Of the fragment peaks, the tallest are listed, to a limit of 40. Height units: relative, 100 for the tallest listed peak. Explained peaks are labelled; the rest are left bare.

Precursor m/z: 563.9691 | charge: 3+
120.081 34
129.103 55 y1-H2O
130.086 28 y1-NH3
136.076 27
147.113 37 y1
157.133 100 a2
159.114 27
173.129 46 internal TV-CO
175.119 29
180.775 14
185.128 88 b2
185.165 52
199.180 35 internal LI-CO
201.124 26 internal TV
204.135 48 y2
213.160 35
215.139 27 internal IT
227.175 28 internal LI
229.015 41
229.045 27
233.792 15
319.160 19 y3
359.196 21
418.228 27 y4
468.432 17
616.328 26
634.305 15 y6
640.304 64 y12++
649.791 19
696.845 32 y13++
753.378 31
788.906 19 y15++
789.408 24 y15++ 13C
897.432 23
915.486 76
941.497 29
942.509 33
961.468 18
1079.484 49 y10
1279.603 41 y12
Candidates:
- IALITVSDKDTDVN(deam)GK | near certain
Formula: C72H124N18O28; Calculated monoisotopic mass: 1688.8832 Da; Mass error: +1.3 ppm; Share of listed intensity explained: 58%; Stretches of unproven order: T5-V6, S7-D10, T11-D12

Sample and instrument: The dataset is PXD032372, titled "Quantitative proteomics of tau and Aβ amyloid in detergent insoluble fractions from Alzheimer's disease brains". The sample originates from Homo sapiens. Experimental condition: material: frontal cortex; clinical group: Alzheimer's disease. Proteolytic enzyme: trypsin. Spectra were acquired by HCD fragmentation; the instrument was Orbitrap Eclipse.